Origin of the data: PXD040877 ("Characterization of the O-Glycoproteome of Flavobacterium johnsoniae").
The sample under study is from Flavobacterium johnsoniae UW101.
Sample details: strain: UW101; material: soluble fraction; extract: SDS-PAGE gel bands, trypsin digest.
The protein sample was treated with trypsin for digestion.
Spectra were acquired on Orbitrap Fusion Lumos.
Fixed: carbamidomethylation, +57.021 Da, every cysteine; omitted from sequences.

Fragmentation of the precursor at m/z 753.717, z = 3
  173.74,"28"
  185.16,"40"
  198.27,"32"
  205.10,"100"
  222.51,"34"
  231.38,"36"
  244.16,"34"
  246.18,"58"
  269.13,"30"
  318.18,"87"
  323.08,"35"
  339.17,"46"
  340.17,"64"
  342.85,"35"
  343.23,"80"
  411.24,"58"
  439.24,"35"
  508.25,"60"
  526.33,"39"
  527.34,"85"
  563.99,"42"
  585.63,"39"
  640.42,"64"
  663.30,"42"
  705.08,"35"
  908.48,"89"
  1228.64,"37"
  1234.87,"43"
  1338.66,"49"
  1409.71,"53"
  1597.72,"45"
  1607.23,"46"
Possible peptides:
#1 FGLVGFTQAAMLDLRDYDVK	90%
Modifications: none
Chemical formula: C103H159N25O30S
Matched intensity: 27%
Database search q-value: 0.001
Protein match: Short-chain dehydrogenase/reductase SDR (Fjoh_3826, A5FD86)
Residues: 157-176
Protein's organism: Flavobacterium johnsoniae
Precursor neutral mass: 2258.129 Da
Order not shown by the fragments: F1-G2, V4-Q8, A10-D13, L14-D18, V19-K20
Labelled peaks:
205.10: b2
246.18: y2
318.18: b3
908.48: y7
1338.66: y11
1409.71: y12